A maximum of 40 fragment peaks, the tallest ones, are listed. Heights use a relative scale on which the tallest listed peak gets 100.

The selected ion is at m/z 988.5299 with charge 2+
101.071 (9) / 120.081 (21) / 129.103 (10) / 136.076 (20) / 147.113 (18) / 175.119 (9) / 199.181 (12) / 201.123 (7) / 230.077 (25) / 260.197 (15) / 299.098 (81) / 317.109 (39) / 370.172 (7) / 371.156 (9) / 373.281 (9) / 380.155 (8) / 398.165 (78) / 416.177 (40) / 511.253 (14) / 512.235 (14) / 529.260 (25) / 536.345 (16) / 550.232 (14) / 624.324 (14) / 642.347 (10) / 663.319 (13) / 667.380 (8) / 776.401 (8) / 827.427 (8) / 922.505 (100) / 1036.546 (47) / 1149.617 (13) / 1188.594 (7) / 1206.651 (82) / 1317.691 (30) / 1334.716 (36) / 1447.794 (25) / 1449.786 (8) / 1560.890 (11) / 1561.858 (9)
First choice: DNSVLLQGLNPGTMYIIK - 0.99
Modifications: none
Formula: C88H146N22O27S
Monoisotopic mass: 1975.0448 Da
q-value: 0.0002
From protein: Fibronectin (fn1b, A2CEW3)
Protein positions: 1784-1801
Measured neutral mass: 1975.045 Da
Order taken from the database: D1-N2, P11-T13
Assigned peaks:
| m/z | ion |
|---|---|
| 101.071 | imm(Q) |
| 129.103 | y1-18 |
| 136.076 | imm(Y) |
| 147.113 | y1 |
| 230.077 | b2 |
| 260.197 | y2 |
| 299.098 | b3-18 |
| 317.109 | b3 |
| 370.172 | internal NPGT |
| 373.281 | y3 |
| 398.165 | b4-18 |
| 416.177 | b4 |
| 511.253 | b5-18 |
| 512.235 | b5-17 |
| 529.260 | b5 |
| 536.345 | y4 |
| 550.232 | internal PGTMY |
| 642.347 | b6 |
| 663.319 | internal PGTMYI |
| 667.380 | y5 |
| 827.427 | b8 |
| 922.505 | y8 |
| 1036.546 | y9 |
| 1206.651 | y11 |
| 1317.691 | y12-17 |
| 1334.716 | y12 |
| 1447.794 | y13 |
| 1560.890 | y14 |

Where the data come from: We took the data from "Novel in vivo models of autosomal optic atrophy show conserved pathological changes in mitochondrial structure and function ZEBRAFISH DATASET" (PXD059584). Organism: Danio rerio. The peptides come from proteins digested with trypsin. Instrument for these spectra: Q Exactive. Note that fragments of known charge are reported as if singly charged.